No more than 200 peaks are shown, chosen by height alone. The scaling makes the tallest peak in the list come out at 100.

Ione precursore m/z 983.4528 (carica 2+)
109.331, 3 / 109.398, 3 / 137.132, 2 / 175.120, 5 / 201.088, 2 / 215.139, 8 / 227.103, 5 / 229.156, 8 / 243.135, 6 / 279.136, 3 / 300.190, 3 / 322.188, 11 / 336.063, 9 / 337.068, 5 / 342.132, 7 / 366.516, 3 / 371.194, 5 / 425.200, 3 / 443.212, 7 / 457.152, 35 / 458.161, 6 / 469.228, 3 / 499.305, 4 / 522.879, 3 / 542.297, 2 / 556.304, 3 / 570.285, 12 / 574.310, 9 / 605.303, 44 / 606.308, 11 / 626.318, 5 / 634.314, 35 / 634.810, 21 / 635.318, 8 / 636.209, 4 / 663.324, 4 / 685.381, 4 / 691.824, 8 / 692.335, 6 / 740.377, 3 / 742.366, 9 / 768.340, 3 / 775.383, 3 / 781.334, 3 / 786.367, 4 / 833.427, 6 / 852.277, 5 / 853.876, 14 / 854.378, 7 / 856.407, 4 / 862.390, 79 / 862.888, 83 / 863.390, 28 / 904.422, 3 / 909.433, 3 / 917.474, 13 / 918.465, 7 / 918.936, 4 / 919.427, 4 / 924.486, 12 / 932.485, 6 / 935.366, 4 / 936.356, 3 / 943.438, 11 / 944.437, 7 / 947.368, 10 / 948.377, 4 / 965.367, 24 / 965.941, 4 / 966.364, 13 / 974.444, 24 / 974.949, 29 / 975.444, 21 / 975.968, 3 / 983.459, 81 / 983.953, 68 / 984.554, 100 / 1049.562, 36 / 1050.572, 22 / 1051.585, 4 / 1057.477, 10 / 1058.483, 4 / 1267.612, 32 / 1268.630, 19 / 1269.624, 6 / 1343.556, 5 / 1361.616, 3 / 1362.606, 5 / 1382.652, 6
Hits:
#1 ELPEDDPLNSNHPGEFR (prob. 0.99)
Modified residues: none; Molecular formula: C84H124N24O31; Calculated monoisotopic mass: 1964.8864 Da; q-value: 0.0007; Specificity: one end was not made by the enzyme; Residues whose order the peaks leave open: P3-E4, P7-L8, P13-E15
Peak identities: 175.12 -> y1+; 215.14 -> a2+; 227.10 -> internal-PE; 243.14 -> b2+; 322.19 -> y2+; 342.13 -> internal-PED; 469.23 -> b4+; 605.30 -> y5+; 606.31 -> y5+ iso1; 634.31 -> y11++; 634.81 -> y11++ iso1; 663.32 -> internal-PLNSNH; 691.82 -> y12++; 742.37 -> y6+; 853.88 -> y15-NH3++; 854.38 -> y15-NH3++ iso1; 856.41 -> y7+; 862.39 -> y15++; 862.89 -> y15++ iso1; 863.39 -> y15++ iso2; 909.43 -> b8+; 918.94 -> y16++; 943.44 -> y8+; 944.44 -> y8+ iso1; 974.44 -> precursor-H2O++; 974.95 -> precursor-H2O++ iso1; 975.44 -> precursor-H2O++ iso2; 983.46 -> precursor++; 983.95 -> precursor++ iso1; 1057.48 -> y9+; 1058.48 -> y9+ iso1; 1267.61 -> y11+; 1361.62 -> b12+; 1382.65 -> y12+

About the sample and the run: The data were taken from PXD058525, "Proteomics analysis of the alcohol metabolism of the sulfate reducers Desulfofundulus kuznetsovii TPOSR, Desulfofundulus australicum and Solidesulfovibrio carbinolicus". Mid-exponential cells pelleted, sonicated, reduced (DTT), urea-denatured, acrylamide-alkylated, protein aggregation capture on magnetic beads, on-bead trypsin digestion, C8 cleanup; label-free nLC-MS/MS on Orbitrap Exploris 480. Protease for the digest: trypsin. Acquisition: HCD on Orbitrap Exploris 480.